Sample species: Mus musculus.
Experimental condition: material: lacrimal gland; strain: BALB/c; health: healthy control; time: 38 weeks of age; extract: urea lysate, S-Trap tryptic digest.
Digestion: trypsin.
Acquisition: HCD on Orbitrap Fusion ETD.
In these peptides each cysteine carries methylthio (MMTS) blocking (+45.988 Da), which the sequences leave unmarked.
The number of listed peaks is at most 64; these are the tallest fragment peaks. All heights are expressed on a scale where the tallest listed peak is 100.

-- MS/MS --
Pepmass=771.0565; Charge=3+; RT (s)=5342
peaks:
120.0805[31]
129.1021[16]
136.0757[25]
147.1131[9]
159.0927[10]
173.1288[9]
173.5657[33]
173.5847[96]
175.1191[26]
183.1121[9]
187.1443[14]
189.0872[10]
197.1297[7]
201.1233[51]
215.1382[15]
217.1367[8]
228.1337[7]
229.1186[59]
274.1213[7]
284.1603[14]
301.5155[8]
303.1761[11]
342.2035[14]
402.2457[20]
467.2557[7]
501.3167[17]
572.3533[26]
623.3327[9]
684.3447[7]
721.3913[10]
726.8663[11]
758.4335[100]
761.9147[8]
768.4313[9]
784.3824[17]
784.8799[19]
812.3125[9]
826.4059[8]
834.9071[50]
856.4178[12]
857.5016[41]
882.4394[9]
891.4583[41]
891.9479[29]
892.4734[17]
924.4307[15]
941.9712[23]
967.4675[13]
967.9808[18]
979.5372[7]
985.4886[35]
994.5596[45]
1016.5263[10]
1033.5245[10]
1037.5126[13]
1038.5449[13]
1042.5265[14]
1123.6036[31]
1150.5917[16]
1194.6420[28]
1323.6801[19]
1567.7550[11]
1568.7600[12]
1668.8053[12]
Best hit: LDLSTLTDEEAEHVWAVVQR
Est. probability: 99%
Lower-ranked matches: none in contention
PTMs: none | Chemical formula: C101H159N27O35 | Theoretical neutral mass: 2310.1492 Da | Bonds covered: 17 of 19 | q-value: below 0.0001 | From protein: Melanophilin (Mlph, Q91V27) | Residues: 5-24 | Protein's organism: Mus musculus | Observed mass: 2310.148 Da
Ion assignments: imm W = 159.09; y(1) = 175.12; internal TL-CO = 187.14; internal ST = 189.09; internal TL-H2O = 197.13; a(2) = 201.12; internal TL = 215.14; internal VQ = 228.13; b(2) = 229.12; y(2) = 303.18; b(3) = 342.20; y(3) = 402.25; y(4) = 501.32; y(5) = 572.35; y(12)^2+ = 726.87; y(6) = 758.43; y(13)^2+ = 784.38; y(13)^2+ isotope = 784.88; y(14)^2+ = 834.91; y(7) = 857.50; y(15)-H2O^2+ = 882.44; y(16)^2+ = 941.97; y(17)^2+ = 985.49; y(8) = 994.56; y(18)-NH3^2+ = 1033.52; y(9) = 1123.60; y(10) = 1194.64; y(11) = 1323.68; y(13) = 1567.76; y(13) isotope = 1568.76; y(14) = 1668.81